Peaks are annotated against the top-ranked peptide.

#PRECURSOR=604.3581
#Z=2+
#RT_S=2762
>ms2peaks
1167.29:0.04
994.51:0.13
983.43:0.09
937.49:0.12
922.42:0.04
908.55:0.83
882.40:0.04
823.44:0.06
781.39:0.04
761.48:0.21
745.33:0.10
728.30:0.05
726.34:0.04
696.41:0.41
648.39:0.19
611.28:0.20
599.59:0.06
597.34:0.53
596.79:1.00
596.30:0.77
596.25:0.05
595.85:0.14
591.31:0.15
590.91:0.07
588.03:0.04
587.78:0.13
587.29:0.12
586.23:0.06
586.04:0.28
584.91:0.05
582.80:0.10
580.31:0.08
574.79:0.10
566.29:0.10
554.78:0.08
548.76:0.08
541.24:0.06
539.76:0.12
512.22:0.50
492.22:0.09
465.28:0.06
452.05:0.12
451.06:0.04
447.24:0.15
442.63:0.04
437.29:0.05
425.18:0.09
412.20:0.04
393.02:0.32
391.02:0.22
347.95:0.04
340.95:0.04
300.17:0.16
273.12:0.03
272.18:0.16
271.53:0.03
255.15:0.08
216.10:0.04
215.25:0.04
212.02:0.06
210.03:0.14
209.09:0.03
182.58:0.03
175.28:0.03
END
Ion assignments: a2 at 272.18, b2 at 300.17, b3 at 447.24, precursor-NH3^2 at 595.85, y6 at 648.39, y7 at 761.48, y8 at 908.55
Top candidate: WLFISSTLIK, 0.90
Formula: C60H94N12O14
Mass error: +0.3 ppm
Bond coverage: 3 of 9
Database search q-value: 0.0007
Observed mass: 1206.702 Da

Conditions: The sample comes from Staphylococcus aureus. Sample conditions: strain: USA300 JE2; material: cells; medium: tryptic soy agar with 100 mM MgCl2; time: 24 h growth; extract: streptavidin enrichment of probe-labelled proteins. For digestion, trypsin was used. Note that the data were acquired on LTQ Orbitrap with CID fragmentation.